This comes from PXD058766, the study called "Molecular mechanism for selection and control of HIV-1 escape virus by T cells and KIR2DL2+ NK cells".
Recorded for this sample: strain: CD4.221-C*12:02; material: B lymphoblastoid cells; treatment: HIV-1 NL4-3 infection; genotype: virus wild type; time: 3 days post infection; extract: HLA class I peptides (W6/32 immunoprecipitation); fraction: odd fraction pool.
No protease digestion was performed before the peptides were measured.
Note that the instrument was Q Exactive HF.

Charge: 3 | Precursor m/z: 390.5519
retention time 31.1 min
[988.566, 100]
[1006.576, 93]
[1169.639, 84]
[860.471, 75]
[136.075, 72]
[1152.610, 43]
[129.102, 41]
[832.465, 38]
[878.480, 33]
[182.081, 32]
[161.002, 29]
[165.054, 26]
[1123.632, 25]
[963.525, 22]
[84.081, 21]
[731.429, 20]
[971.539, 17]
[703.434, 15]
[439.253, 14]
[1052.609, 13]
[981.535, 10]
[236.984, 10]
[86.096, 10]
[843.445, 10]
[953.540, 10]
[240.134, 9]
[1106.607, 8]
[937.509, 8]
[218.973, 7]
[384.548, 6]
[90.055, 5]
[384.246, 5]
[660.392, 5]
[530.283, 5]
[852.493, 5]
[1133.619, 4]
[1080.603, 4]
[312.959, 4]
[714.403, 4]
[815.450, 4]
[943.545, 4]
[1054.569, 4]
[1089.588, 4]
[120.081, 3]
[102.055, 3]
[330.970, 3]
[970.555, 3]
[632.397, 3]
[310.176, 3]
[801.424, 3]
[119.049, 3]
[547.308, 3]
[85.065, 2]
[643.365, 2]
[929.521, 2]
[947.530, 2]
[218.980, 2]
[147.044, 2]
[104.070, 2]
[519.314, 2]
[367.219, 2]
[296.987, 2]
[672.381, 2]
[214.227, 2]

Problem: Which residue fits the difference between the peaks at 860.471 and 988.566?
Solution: The spacing comes out at 128.095. That corresponds to lysine (K), residue mass 128.095.

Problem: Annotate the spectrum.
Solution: 182.081 = y1 +Y; 310.176 = y2 +K; 384.246 = b3 +RAR; 547.308 = b4 +Y; 660.392 = b5 +L; 731.429 = b6 +A; 860.471 = b7 +E; 988.566 = b8 +K; 367.219 = b3-NH3; 530.283 = b4-NH3; 643.365 = b5-NH3; 714.403 = b6-NH3; 843.445 = b7-NH3; 970.555 = b8-H2O; 971.539 = b8-NH3; 519.314 = a4; 632.397 = a5; 703.434 = a6; 384.548 = precursor-H2O(3+); 1169.639 = precursor; 84.081 = immonium K-NH3; 86.096 = immonium L/I; 102.055 = immonium E; 136.075 = immonium Y

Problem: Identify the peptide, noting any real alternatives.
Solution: RARYLAEKY (99%)

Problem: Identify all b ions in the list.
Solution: b3, b4, b5, b6, b7 and b8.